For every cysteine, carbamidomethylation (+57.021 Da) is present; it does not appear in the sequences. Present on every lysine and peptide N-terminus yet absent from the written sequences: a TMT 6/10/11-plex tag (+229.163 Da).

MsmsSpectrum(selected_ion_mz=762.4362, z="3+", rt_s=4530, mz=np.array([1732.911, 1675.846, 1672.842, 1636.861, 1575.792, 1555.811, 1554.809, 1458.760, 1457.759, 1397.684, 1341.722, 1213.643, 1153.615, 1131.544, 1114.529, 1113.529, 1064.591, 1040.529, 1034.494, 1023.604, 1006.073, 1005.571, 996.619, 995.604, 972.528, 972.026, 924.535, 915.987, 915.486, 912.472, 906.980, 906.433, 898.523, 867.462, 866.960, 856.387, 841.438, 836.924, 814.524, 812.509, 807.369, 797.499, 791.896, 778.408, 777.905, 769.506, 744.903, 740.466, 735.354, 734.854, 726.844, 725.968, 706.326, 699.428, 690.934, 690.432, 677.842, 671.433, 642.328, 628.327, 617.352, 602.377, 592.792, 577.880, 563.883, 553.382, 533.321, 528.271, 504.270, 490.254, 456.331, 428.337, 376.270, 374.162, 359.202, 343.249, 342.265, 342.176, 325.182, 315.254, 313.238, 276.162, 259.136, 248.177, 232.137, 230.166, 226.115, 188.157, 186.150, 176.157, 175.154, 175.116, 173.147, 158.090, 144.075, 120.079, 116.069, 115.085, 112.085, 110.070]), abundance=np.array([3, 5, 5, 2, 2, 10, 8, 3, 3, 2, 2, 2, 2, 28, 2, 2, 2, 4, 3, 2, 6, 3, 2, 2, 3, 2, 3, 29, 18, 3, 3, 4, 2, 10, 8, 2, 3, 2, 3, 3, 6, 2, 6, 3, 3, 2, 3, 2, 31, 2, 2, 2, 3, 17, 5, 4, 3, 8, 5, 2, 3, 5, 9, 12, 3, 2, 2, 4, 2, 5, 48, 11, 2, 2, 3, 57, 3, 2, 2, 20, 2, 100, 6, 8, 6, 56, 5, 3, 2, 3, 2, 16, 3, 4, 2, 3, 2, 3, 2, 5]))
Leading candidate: LLPPFKPQVTSEVDTR
P(correct): 0.99
Modifications: only the fixed ones
Formula: C99[13C]8H175N23[15N]2O29
Explained intensity: 71%
Cleavages seen: 12 of 15
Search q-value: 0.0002
Protein match: RAC-beta serine/threonine-protein kinase (Akt2, Q60823)
Position in protein: 422-437
Order taken from the database: P4-F5, S11-E12, V13-D14
Peaks accounted for: 112.09 = immonium R-NH3, 120.08 = immonium F, 158.09 = y1-NH3, 175.12 = y1, 226.12 = PQ internal, 230.17 = cleaved tag, 259.14 = y2-NH3, 276.16 = y2, 315.25 = a1, 325.18 = PQV internal, 342.18 = PPF internal, 343.25 = b1, 374.16 = y3-NH3, 428.34 = a2, 456.33 = b2, 490.25 = y4, 553.38 = b3, 577.88 = b6++, 602.38 = PFK internal, 690.43 = b8++, 690.93 = b8++ M+1, 699.43 = PPFK internal, 706.33 = y6, 744.90 = y11++, 769.51 = a5, 797.50 = b5, 807.37 = y7, 866.96 = y13++, 867.46 = y13++ M+1, 898.52 = b12++, 906.43 = y8, 906.98 = y14-NH3++, 915.49 = y14++, 915.99 = y14++ M+1, 924.54 = PPFKPQ internal, 972.03 = y15++, 972.53 = y15++ M+1, 1005.57 = b14++, 1006.07 = b14++ M+1, 1034.49 = y9, 1113.53 = y10-H2O, 1114.53 = y10-NH3, 1131.54 = y10, 1732.91 = y13

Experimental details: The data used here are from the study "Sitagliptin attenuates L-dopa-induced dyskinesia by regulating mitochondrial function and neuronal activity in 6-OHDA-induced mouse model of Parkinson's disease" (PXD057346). Species sampled: Mus musculus. Sample details: run type: fraction series; material: striatum; mixed conditions: vehicle + L-dopa and sitagliptin + L-dopa; fraction: fraction 03. Digest: trypsin. Data were collected with HCD fragmentation on Orbitrap Exploris 240.